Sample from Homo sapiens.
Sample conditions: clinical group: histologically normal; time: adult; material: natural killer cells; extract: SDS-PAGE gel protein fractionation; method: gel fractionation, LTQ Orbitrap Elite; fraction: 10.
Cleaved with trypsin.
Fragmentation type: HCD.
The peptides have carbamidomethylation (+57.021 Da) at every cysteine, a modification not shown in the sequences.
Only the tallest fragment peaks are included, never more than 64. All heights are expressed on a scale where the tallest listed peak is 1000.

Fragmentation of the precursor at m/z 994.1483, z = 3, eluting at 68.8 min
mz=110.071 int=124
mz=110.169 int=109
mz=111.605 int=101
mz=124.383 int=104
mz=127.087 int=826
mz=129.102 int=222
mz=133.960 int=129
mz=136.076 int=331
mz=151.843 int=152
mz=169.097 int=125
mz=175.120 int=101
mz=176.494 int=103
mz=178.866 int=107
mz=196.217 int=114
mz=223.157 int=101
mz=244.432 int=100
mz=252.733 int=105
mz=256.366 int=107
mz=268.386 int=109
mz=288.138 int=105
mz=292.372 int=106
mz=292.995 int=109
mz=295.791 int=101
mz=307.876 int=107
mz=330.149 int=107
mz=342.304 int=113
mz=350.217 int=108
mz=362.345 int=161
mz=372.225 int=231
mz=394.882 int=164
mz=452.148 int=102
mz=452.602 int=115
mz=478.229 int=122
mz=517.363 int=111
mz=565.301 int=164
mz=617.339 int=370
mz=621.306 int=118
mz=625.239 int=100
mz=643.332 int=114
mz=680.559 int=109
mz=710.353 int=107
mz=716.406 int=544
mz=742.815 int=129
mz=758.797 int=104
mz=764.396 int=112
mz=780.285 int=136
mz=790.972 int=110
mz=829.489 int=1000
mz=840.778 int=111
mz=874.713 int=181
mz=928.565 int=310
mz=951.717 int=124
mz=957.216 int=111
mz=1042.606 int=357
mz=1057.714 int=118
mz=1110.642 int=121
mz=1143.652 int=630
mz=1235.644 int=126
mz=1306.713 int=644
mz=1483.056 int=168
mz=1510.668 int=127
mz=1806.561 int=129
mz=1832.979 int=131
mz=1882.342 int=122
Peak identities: y1 (175.120), y5 (617.339), y6 (716.406), y7 (829.489), y8 (928.565), y9 (1042.606), y10 (1143.652), y11 (1306.713), b3 (288.138), a2 (129.102), VYTN internal (478.229), immonium H (110.071), immonium Y (136.076)
Proposed peptide: GVMSPDEYHSGVNNSVYTNVLVQNSLR as its M+1 isotope (good)
Modified residues: none | Calculated mass: 2978.4192 Da | Cleavages seen: 9 of 26 | Protein: Protein-glucosylgalactosylhydroxylysine glucosidase (PGGHG, Q32M88) | Residues: 424-450 | Species: Homo sapiens | Stretches of unproven order: G1-M3, S4-V16, Q23-L26